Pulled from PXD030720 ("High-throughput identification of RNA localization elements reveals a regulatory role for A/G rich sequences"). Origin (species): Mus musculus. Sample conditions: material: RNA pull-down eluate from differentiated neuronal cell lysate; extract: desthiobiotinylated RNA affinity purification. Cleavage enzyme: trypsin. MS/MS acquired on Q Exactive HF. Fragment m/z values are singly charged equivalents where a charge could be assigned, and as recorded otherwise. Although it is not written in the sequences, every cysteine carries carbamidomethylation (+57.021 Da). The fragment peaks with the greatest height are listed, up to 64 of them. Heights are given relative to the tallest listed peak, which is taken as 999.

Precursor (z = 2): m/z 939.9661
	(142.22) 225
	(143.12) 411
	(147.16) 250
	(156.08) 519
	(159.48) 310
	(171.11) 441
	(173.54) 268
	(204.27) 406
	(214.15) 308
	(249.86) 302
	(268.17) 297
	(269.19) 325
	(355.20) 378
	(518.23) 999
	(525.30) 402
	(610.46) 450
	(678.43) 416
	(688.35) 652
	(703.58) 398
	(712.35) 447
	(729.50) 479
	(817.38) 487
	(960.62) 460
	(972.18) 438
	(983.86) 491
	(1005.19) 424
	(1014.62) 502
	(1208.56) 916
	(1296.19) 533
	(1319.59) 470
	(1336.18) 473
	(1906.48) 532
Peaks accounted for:
m/z 143.12: a2
m/z 156.08: y1
m/z 171.11: b2
m/z 355.20: b4-H2O
m/z 518.23: y4
m/z 525.30: b6-H2O
m/z 688.35: y6
m/z 817.38: y7
m/z 1208.56: y10
m/z 1319.59: y11-NH3
Interpretation: AVTTGLQEYVEAVSFQH (0.90)
Modified residues: none
Calculated monoisotopic mass: 1877.9159 Da
Cleavages seen: 6 of 16
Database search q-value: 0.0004
Protein match: Translin-associated protein X (Tsnax, Q9QZE7)
Position in protein: 119-135
Neutral mass: 1877.918 Da
Termini: one end was not made by the enzyme
Order not fixed by the main ion series: A1-V2, T3-Q7, E8-V10, A12-V13, S14-Q16